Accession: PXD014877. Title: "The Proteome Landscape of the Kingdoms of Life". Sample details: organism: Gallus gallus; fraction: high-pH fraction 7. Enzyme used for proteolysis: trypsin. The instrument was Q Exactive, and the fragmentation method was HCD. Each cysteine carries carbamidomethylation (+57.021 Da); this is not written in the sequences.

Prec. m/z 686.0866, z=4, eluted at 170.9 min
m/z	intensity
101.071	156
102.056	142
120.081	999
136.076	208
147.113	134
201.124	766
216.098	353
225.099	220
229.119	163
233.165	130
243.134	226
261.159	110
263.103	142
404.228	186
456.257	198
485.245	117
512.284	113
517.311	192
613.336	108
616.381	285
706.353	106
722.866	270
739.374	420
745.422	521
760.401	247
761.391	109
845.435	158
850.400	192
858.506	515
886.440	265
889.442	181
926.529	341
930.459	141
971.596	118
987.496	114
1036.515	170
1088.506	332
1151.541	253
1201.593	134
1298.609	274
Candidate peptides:
1) DLARPGEFTQSQIFDFEFTHVEK - 99%
Mods: none | Chemical formula: C125H181N31O39 | Calculated monoisotopic mass: 2740.3133 Da | Share of listed intensity explained: 58% | Bonds covered: 14 of 22 | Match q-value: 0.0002 | Protein's organism: Gallus gallus | Precursor neutral mass: 2740.317 Da | Order not shown by the fragments: D1-L2, A3-R4, P5-E7, Q10-Q12, H20-E22
Explained peaks:
101.071	156	immonium Q
102.056	142	immonium E
120.081	999	immonium F
136.076	208	?
147.113	134	y1
201.124	766	a2
216.098	353	int QS
225.099	220	?
229.119	163	b2
233.165	130	int IF-CO
243.134	226	?
261.159	110	int IF
263.103	142	int FD
404.228	186	?
456.257	198	b4
485.245	117	b9-H2O 2+
512.284	113	y4
517.311	192	?
613.336	108	y5
616.381	285	?
706.353	106	y11 2+
722.866	270	?
739.374	420	b7
745.422	521	?
760.401	247	y6
761.391	109	?
845.435	158	?
850.400	192	?
858.506	515	?
886.440	265	b8
889.442	181	y7
926.529	341	?
930.459	141	?
971.596	118	?
987.496	114	b9
1036.515	170	y8
1088.506	332	?
1151.541	253	y9
1201.593	134	?
1298.609	274	y10